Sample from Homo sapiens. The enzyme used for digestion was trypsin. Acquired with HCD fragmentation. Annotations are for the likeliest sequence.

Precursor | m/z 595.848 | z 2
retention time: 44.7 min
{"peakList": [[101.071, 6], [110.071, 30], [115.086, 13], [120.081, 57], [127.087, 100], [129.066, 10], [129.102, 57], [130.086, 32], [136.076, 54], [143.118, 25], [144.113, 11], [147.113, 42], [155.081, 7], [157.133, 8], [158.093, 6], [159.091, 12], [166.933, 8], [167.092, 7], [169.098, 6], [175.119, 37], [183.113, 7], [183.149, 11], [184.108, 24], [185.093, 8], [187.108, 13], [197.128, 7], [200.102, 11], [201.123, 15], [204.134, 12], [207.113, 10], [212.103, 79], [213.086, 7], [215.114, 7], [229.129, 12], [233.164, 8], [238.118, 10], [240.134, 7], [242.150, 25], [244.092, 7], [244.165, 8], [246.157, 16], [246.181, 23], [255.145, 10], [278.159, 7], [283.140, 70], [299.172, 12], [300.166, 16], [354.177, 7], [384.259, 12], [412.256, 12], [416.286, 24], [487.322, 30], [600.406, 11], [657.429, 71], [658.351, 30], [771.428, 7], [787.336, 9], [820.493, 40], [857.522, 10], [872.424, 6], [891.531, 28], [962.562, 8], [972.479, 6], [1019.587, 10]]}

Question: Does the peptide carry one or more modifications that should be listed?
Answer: Yes, it carries carbamylation on the N-terminus.

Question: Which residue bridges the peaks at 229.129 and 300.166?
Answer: The difference is 71.037, which corresponds to alanine (A), residue mass 71.037.

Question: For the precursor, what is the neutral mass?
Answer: 1189.681 Da, calculated as (m/z − 1.00728) × 2.

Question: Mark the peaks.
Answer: 212.103 = b2-NH3; 657.429 = y7; 283.140 = b3-NH3; 129.102 = y1-H2O; 136.076 = imm(Y); 147.113 = y1; 820.493 = y8; 130.086 = y1-NH3; 487.322 = y5; 891.531 = y9; 242.150 = internal-GLA; 416.286 = y4; 246.181 = y2; 300.166 = b3; 299.172 = internal-GLAG; 229.129 = b2; 144.113 = a1; 600.406 = y6; 200.102 = internal-GAA; 129.066 = internal-GA; 1019.587 = y11; 962.562 = y10; 354.177 = b4-NH3; 101.071 = internal-GA-CO

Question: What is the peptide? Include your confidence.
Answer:
1. [Carbamyl]-KGAAYGLAGLVK (0.99)

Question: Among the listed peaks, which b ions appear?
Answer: b2 and b3.